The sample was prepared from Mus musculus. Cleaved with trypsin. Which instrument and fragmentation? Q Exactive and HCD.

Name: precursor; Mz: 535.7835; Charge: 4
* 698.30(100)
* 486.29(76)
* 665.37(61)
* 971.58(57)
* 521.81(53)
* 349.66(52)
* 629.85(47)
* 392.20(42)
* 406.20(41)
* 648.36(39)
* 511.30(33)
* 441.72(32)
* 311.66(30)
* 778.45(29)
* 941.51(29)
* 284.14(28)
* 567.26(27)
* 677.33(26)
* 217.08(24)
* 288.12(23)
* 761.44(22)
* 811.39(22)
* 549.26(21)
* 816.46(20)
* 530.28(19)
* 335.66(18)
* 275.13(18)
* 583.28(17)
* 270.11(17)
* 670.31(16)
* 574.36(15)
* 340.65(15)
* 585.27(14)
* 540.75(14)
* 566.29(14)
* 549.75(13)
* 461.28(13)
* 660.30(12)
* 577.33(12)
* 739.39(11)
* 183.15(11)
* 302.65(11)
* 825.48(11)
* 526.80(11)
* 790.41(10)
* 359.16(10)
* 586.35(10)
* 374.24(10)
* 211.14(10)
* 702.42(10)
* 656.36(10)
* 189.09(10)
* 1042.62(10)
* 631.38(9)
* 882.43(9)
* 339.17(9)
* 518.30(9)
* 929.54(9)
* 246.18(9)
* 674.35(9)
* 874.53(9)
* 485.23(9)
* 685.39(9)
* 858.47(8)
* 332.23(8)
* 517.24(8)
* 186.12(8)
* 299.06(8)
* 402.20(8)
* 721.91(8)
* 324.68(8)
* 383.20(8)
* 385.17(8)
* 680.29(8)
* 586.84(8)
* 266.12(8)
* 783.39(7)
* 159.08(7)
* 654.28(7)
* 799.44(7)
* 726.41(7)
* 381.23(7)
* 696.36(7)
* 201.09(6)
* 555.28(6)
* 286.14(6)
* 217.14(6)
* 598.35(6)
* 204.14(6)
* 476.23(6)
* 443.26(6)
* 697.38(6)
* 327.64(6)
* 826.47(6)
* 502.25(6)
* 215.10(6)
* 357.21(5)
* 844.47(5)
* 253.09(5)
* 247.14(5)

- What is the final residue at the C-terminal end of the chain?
  Lysine (K).

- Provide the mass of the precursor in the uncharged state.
  Applying (m/z − 1.00728) × 4 yields 2139.105 Da.

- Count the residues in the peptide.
  Peptide length = 19 residues.

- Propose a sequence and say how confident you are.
  DHRGTMIASEAPLLHHQVK - 99%

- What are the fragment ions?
  159.08 = internal-GT; 183.15 = internal-PL-CO; 189.09 = internal-SE-CO; 201.09 = internal-EA; 211.14 = internal-PL; 217.08 = internal-SE; 246.18 = y(2); 253.09 = b(2); 266.12 = internal-HQ; 270.11 = internal-ASE-H2O; 275.13 = b(5)-H2O++; 284.14 = b(5)++; 288.12 = internal-ASE; 324.68 = y(5)++; 340.65 = b(6)-H2O++; 349.66 = b(6)++; 357.21 = y(3)-NH3; 359.16 = internal-ASEA; 374.24 = y(3); 381.23 = y(6)++; 385.17 = internal-SEAP; 406.20 = b(7)++; 441.72 = b(8)++; 476.23 = b(9)-H2O++; 485.23 = b(9)++; 486.29 = y(8)++; 502.25 = internal-HHQV; 511.30 = y(4); 521.81 = y(9)++; 540.75 = b(10)-H2O++; 549.75 = b(10)++; 567.26 = b(5); 577.33 = y(10)-H2O++; 585.27 = b(11)++; 598.35 = internal-PLLHH; 629.85 = y(11)++; 648.36 = y(5); 656.36 = y(12)-H2O++; 665.37 = y(12)++; 670.31 = a(6); 680.29 = b(6)-H2O; 698.30 = b(6); 721.91 = y(13)++; 726.41 = internal-PLLHHQ; 761.44 = y(6); 783.39 = a(7); 811.39 = b(7); 874.53 = y(7); 882.43 = b(8); 971.58 = y(8); 1042.62 = y(9)

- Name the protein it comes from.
  Large ribosomal subunit protein uL24m (Mrpl24, Q9CQ06), residues 103 to 121.